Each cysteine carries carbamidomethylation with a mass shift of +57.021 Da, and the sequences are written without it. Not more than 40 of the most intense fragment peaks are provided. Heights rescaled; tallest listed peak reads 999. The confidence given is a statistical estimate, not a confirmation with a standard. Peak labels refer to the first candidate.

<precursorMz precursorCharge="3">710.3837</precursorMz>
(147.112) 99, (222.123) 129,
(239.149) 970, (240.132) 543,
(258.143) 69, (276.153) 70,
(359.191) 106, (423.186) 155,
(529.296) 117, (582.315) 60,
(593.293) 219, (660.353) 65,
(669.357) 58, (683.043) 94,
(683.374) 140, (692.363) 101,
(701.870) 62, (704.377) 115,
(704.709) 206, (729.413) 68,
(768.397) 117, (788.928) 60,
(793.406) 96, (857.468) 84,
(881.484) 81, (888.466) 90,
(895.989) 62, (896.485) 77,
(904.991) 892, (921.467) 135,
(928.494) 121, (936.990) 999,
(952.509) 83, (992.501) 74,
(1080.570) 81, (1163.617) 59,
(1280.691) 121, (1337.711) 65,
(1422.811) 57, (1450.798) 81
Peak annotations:
  147.112 y1
  276.153 y2
  423.186 y3
  593.293 y5
  692.363 y6
  793.406 y7
  921.467 y9
  992.501 y10
  888.466 y17 2+
  936.990 y18 2+
  258.143 y2-H2O
  359.191 y3-CH4SO
  529.296 y5-CH4SO
  729.413 y7-CH4SO
  857.468 y9-CH4SO
  904.991 y18-CH4SO 2+
  239.149 b2-H2O
  240.132 b2-NH3
  660.353 b13-NH3 2+
  788.928 b16-NH3 2+
  704.377 parent-H2O 3+
  704.709 parent-NH3 3+
Sequences that fit:
1. QKPGQSRLELAGATVGIM[+15.9949]EK: 99%
Mods: oxidation on M18
Formula: C90H157N27O30S
Monoisotopic mass: 2128.1310 Da
Precursor error: -0.8 ppm
Matched intensity: 77%
Neutral mass: 2128.129 Da
Order not fixed by the main ion series: Q1-K2, G4-L10, G12-A13, G16-I17

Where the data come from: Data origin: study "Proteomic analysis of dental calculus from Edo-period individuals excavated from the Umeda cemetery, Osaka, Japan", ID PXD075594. Sample conditions: organism: Homo sapiens; material: dental calculus (archaeological). The enzyme used for digestion was trypsin. Instrument used: Q Exactive Plus. Fragmentation used: HCD.